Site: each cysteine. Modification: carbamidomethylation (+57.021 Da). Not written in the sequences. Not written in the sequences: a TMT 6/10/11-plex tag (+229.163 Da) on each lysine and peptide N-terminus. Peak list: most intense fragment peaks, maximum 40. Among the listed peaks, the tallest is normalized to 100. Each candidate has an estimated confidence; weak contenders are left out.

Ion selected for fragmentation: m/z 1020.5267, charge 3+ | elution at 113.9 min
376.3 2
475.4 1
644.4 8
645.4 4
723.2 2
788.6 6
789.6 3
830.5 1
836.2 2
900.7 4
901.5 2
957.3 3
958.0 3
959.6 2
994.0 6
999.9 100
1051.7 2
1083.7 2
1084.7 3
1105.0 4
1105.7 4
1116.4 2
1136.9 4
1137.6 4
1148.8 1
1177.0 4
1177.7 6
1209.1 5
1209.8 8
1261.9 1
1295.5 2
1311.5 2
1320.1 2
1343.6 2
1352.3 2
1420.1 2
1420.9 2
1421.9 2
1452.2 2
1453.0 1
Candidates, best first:
1) EIGDGEEGSGQRPEEIPM[Oxidation]DLTVVK	probable
Precursor error: +1.6 ppm | Share of listed intensity explained: 17% | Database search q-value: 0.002 | From protein: Box C/D snoRNA protein 1 (ZNHIT6, Q9NWK9) | Observed mass: 3058.558 Da | Residues whose order the peaks leave open: E1-D4, G5-E15, P17-D19, L20-K24
What each peak is:
376.3 2 ?
475.4 1 ?
644.4 8 b(4)
645.4 4 b(4) 13C
723.2 2 ?
788.6 6 y(5)
789.6 3 y(5) 13C
830.5 1 ?
836.2 2 ?
900.7 4 b(15) 2+
901.5 2 ?
957.3 3 b(16) 2+
958.0 3 ?
959.6 2 ?
994.0 6 ?
999.9 100 ?
1051.7 2 ?
1083.7 2 ?
1084.7 3 ?
1105.0 4 ?
1105.7 4 ?
1116.4 2 ?
1136.9 4 b(19) 2+
1137.6 4 ?
1148.8 1 ?
1177.0 4 ?
1177.7 6 ?
1209.1 5 y(20) 2+
1209.8 8 ?
1261.9 1 ?
1295.5 2 ?
1311.5 2 ?
1320.1 2 ?
1343.6 2 ?
1352.3 2 ?
1420.1 2 ?
1420.9 2 ?
1421.9 2 ?
1452.2 2 ?
1453.0 1 ?

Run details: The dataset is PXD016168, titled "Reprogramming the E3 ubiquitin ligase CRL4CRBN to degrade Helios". The biological source of the sample is Homo sapiens. Sample conditions: run type: fraction series; strain: Jurkat; material: cells; health: T-cell acute lymphoblastic leukemia cell line; time: 4 hours; tmt channels: vehicle (DMSO) x3, ALV1 1 µM, ALV2 1 µM; fraction: 12. Proteins were subjected to digestion with trypsin. Note that the data were acquired on Orbitrap Fusion Lumos with CID fragmentation. Low-resolution MS/MS; allow 0.5 m/z on fragment masses.